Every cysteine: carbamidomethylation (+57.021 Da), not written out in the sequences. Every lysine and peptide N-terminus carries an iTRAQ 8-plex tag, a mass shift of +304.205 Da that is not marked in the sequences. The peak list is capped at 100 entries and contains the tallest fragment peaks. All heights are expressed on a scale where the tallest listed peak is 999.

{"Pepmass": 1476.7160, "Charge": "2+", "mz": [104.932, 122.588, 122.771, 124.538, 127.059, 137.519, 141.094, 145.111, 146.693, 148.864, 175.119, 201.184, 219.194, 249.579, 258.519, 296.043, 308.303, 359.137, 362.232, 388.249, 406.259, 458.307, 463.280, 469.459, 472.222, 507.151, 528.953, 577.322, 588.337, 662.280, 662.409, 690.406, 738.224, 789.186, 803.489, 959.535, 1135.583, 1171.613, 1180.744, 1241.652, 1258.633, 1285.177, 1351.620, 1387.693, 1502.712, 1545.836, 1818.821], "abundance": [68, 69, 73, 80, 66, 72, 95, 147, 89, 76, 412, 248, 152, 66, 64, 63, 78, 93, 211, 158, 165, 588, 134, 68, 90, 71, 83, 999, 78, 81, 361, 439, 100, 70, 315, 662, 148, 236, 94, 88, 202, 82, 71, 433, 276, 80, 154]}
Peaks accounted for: [(175.119, "y1"), (406.259, "b1"), (458.307, "y4"), (463.280, "b2"), (577.322, "b3"), (662.409, "a4"), (690.406, "b4"), (803.489, "b5"), (959.535, "y8"), (1171.613, "y10"), (1258.633, "y11"), (1387.693, "y12"), (1502.712, "y13")]
What it could be:
* TGNLICGDLSDDESPDCVLEGILR | 99%
PTMs: only the fixed ones; Elemental formula: C115[13C]7H202N33[15N]O46S2; Precursor error: +0.5 ppm; Backbone bonds with an ion: 12 of 23; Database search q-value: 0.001; Source protein: Iron starvation induced protein (ISIP3, B7G4H8)

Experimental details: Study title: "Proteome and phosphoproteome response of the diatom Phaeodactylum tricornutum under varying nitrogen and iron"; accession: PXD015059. Origin (species): Phaeodactylum tricornutum. Recorded for this sample: material: cells. Enzyme: trypsin. What were the spectra measured on? LTQ Orbitrap Velos.